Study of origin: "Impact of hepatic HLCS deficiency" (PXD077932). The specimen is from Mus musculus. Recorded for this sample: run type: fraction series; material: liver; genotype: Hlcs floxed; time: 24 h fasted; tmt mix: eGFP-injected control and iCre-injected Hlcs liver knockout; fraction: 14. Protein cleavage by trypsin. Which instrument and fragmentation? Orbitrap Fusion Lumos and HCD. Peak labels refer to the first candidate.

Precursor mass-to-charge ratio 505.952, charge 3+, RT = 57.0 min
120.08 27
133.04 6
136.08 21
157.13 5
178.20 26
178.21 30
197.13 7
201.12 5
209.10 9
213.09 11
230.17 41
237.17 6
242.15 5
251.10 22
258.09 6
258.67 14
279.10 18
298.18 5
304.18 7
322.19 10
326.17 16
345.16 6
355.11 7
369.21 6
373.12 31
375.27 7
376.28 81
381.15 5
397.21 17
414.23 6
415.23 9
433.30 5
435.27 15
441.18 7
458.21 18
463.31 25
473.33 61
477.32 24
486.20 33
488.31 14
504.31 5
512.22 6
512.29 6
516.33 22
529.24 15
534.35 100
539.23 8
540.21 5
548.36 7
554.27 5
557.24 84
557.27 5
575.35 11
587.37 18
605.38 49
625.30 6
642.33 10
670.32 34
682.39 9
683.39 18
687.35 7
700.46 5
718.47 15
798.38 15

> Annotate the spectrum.
376.28 -> y1, 477.32 -> y2, 534.35 -> y3, 605.38 -> y4, 718.47 -> y5, 258.09 -> b2, 373.12 -> b3, 486.20 -> b4, 557.24 -> b5, 670.32 -> b6, 798.38 -> b7, 516.33 -> y3-H2O, 258.67 -> y3-H2O(2+), 587.37 -> y4-H2O, 700.46 -> y5-H2O, 355.11 -> b3-H2O, 539.23 -> b5-H2O, 133.04 -> a1, 458.21 -> a4, 529.24 -> a5, 642.33 -> a6, 213.09 -> internal PD, 242.15 -> internal IQ, 326.17 -> internal PDI, 397.21 -> internal PDIA, 230.17 -> whole tag

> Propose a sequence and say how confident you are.
#1 C(cam)PDIAIQLAGTK(tmt) [secure, 99%]